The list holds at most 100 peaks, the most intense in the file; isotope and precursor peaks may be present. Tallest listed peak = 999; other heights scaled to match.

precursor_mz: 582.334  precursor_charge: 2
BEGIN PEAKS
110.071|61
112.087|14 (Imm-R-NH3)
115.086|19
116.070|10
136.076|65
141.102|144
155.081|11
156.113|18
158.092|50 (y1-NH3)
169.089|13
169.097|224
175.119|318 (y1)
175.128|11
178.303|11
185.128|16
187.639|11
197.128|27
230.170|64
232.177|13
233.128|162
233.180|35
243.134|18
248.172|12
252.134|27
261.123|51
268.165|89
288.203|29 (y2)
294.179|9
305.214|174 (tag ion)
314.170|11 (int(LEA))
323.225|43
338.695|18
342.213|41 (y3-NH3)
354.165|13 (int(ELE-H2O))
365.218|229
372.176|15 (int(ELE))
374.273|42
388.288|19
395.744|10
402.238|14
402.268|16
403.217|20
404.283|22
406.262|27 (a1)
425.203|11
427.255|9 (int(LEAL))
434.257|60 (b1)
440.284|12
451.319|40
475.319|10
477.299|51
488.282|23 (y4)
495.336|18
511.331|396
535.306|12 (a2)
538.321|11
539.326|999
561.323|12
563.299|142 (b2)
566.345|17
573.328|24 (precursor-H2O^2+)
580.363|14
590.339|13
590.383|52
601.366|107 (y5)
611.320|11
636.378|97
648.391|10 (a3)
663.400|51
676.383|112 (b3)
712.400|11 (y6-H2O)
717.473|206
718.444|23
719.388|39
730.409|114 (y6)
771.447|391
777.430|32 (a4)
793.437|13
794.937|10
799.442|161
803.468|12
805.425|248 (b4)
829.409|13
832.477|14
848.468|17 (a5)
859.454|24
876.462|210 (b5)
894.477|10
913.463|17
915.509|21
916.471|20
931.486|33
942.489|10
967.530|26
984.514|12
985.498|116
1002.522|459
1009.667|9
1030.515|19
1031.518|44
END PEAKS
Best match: (tmtpro)-EELEALR, 75%; (tmtpro)-EEIEALR, 25%
Precursor neutral mass: 1162.653 Da

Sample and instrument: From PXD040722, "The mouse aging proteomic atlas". The sample was obtained from Mus musculus. Conditions of this sample: strain: C57BL/6J; genotype: wild type; mixed in run: ages 6, 15, 24 and 30 months. Proteolytic enzyme: trypsin. Acquisition instrument: Orbitrap Fusion Lumos.